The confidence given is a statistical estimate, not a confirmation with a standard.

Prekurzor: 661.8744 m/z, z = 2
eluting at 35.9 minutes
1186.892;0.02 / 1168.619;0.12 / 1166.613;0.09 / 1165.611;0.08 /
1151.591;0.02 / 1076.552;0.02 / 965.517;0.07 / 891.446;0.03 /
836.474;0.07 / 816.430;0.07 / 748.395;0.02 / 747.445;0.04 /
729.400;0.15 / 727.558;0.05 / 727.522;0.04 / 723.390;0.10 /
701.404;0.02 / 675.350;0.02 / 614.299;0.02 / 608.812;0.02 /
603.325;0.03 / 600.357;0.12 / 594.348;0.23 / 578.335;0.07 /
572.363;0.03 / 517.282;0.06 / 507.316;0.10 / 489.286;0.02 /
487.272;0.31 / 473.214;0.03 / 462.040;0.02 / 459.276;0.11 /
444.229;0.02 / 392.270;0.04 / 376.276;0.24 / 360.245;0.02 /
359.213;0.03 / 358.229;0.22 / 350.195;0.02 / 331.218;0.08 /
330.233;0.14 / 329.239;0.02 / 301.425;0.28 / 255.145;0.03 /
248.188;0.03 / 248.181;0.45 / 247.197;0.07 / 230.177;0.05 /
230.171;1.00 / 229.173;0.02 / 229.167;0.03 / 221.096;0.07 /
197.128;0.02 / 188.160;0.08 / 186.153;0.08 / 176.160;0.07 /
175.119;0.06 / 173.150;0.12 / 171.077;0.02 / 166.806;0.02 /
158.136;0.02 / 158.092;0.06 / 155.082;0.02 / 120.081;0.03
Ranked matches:
#1 [TMT6plex]-QEIESMK[TMT6plex] 60%
#2 [TMT6plex]-QELESMK[TMT6plex] 40%
Precursor neutral mass: 1321.734 Da
Ion assignments (best match):
- 230.171: cleaved tag
- 330.233: a1
- 358.229: b1
- 376.276: y1
- 459.276: a2
- 487.272: b2
- 507.316: y2
- 572.363: a3
- 594.348: y3
- 600.357: b3
- 701.404: a4
- 723.390: y4
- 729.400: b4
- 816.430: b5
- 836.474: y5
- 965.517: y6

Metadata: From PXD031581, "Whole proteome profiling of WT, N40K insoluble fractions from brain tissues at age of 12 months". Sample source (organism): Mus musculus. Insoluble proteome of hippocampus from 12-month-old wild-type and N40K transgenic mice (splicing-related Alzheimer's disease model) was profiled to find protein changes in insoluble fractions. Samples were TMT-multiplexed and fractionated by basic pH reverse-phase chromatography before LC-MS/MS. Conditions of this sample: run type: fraction series; material: hippocampus; time: 12 months of age; extract: RIPA-insoluble fraction (8 M urea, 2% SDS); tmt mix: wild type and N40K transgenic; fraction: 35. For digestion, trypsin was used. Instrument: Q Exactive HF; fragmentation: HCD.